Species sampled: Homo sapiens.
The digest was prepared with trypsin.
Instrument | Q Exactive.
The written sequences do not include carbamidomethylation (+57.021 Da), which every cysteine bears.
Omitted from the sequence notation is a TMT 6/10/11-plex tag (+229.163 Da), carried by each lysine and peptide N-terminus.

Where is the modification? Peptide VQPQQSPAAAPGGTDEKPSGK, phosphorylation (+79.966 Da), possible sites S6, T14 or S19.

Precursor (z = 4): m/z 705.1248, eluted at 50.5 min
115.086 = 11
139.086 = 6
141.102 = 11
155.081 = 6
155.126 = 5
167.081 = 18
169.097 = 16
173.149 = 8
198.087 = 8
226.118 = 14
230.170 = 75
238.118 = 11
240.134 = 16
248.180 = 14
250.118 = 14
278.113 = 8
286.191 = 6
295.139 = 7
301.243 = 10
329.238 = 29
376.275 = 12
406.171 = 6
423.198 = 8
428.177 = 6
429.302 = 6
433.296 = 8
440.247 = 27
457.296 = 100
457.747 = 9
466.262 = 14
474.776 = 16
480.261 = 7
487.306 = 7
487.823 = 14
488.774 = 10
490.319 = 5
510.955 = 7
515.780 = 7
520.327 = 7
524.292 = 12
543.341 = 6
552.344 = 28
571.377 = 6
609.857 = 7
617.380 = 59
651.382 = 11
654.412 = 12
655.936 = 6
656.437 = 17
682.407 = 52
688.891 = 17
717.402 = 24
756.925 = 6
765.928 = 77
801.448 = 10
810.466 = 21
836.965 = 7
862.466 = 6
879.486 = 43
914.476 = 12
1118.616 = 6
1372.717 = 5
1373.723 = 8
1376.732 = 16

On the basis of y9²⁺ at 688.891, y10²⁺ at 717.402 and y11²⁺ at 765.928, the site that fits is S6, not T14. Take y6²⁺ at 552.344, y4 at 617.380 and y11²⁺ at 765.928: this evidence fits S6 and not S19. The modified residue is S6: VQPQQS(+79.97)PAAAPGGTDEKPSGK.

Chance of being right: 99%
Peak identities: internal PA-CO (141.102), internal PG (155.081), internal PA (169.097), internal QP (226.118), intact tag (230.170), internal PAA (240.134), a1 (301.243), b1 (329.238), y1 (376.275), internal PGGTD (428.177), a2 (429.302), y2 (433.296), b2 (457.296), internal EK (487.306), y5²⁺ (487.823), y11³⁺ (510.955), y3 (520.327), y6-H2O²⁺ (543.341), y6²⁺ (552.344), y7²⁺ (609.857), y4 (617.380), a4 (654.412), b4 (682.407), y9²⁺ (688.891), y10²⁺ (717.402), y11-H2O²⁺ (756.925), y11²⁺ (765.928), y12²⁺ (801.448), b5 (810.466), y13²⁺ (836.965), b6-H3PO4 (879.486), b9-H3PO4 (1118.616)